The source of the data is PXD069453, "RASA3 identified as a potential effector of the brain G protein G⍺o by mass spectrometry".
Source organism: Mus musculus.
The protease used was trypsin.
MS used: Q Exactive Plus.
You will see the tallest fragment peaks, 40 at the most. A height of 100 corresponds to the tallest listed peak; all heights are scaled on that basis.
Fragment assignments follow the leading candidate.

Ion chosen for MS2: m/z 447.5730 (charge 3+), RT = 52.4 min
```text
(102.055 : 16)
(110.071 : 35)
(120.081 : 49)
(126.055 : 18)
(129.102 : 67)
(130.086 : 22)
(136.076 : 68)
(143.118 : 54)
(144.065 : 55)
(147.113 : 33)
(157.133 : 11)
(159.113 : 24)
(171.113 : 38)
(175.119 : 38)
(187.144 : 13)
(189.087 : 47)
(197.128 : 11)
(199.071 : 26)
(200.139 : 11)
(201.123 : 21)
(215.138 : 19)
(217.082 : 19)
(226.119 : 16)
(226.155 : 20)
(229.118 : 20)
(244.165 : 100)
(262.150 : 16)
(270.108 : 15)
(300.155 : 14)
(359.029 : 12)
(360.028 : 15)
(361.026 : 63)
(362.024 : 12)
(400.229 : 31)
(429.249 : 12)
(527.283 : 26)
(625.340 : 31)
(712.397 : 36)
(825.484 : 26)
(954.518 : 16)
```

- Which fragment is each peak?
  244.17: y2
129.10: y1-H2O
189.09: a2
712.40: y7
147.11: y1
199.07: b2-H2O
825.48: y8
527.28: y5
130.09: y1-NH3
226.16: y2-H2O
217.08: b2
954.52: y9
102.06: E immonium
270.11: b3-H2O
300.16: int. AVE

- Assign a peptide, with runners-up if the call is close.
  DTAVELGKGPEPK - near certain

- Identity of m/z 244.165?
  Peak at m/z 244.165, assigned y2: the last 2 residues (PK), charge 1+.

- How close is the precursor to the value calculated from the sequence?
  The computed m/z is 447.5734; the error is therefore -0.9 ppm.